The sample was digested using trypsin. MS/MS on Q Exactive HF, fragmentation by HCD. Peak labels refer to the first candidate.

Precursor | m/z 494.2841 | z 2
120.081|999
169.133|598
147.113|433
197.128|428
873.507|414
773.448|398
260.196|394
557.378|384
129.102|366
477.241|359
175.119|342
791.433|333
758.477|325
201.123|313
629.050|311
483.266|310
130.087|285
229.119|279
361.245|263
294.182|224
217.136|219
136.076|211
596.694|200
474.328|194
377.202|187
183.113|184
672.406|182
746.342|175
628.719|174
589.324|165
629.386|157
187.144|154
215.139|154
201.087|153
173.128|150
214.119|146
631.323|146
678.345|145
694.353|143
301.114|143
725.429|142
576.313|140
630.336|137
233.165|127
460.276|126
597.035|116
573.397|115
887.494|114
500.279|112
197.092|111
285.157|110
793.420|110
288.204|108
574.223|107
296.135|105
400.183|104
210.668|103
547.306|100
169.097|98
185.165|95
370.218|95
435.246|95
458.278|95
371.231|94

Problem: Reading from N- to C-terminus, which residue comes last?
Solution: K, that is, lysine.

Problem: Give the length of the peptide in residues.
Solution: Residues: 9.

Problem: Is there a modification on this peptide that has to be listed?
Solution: None.

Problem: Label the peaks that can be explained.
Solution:
147.113 → y1+ +K
377.202 → y3+ +TE
547.306 → y5+ +AV
678.345 → y6+ +M
791.433 → y7+ +L
197.128 → b2+ +PV
129.102 → y1-H2O+
130.087 → y1-NH3+
169.133 → a2+

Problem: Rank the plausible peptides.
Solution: PVLMAVTEK
Confidence: 90%
Other contenders: nothing close
Probable second peptide in the scan: VNTDGLVLR, charge 2, m/z 493.79; its peaks: y1+ 175.119, b2+ 214.119, y2+ 288.204, y5+ 557.378, y6+ 672.406, y7+ 773.448, y8+ 887.494